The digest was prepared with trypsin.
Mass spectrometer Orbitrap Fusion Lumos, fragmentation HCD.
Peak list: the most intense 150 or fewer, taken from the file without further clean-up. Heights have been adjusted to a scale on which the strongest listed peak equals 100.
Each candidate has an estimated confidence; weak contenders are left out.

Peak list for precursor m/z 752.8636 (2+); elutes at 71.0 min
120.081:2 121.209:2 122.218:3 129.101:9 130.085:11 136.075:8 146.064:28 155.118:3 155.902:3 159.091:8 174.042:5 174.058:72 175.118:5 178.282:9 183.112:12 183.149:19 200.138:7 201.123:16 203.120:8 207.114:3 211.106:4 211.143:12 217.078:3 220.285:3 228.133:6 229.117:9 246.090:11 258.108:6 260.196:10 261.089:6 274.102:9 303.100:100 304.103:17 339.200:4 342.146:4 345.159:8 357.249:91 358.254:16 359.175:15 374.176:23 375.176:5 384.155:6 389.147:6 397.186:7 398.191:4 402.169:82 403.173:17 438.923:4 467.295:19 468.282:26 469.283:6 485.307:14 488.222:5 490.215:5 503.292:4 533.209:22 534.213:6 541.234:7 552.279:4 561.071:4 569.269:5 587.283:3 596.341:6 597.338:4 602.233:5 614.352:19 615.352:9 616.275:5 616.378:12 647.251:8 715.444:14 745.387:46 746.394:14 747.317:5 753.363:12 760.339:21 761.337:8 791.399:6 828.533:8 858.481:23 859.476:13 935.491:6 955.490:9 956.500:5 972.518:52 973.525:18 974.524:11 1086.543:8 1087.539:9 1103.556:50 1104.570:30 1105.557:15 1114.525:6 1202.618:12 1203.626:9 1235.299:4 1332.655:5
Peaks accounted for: 129.101 = y(1)-H2O | 130.085 = y(1)-NH3 | 146.064 = a(1) | 174.058 = b(1) | 183.149 = int. PI-CO | 200.138 = int. NL-CO | 201.123 = int. EV-CO | 211.106 = int. EV-H2O | 211.143 = int. PI | 228.133 = int. NL | 229.117 = int. EV | 246.090 = int. MN | 258.108 = int. EQ | 260.196 = y(2) | 261.089 = int. ME | 303.100 = b(2) | 304.103 = b(2)+i | 339.200 = int. QPI | 345.159 = int. VMN | 357.249 = y(3) | 358.254 = y(3)+i | 359.175 = int. MNL | 374.176 = a(3) | 375.176 = a(3)+i | 384.155 = b(3)-H2O | 389.147 = int. MEQ | 402.169 = b(3) | 403.173 = b(3)+i | 467.295 = y(4)-H2O | 468.282 = y(4)-NH3 | 469.283 = y(4)-NH3+i | 485.307 = y(4) | 490.215 = int. MNLM | 533.209 = b(4) | 534.213 = b(4)+i | 552.279 = y(9)^2 | 596.341 = y(5)-H2O | 614.352 = y(5) | 615.352 = y(5)+i | 647.251 = b(5) | 745.387 = y(6) | 746.394 = y(6)+i | 760.339 = b(6) | 761.337 = b(6)+i | 858.481 = y(7) | 955.490 = y(8)-NH3 | 956.500 = y(8)-NH3+i | 972.518 = y(8) | 973.525 = y(8)+i | 974.524 = y(8)+2i | 1103.556 = y(9) | 1202.618 = y(10) | 1203.626 = y(10)+i
Top candidate: [Acetyl]-MEVMNLMEQPIK - high
Mass error: -0.6 ppm | Bonds covered: 10 of 11 | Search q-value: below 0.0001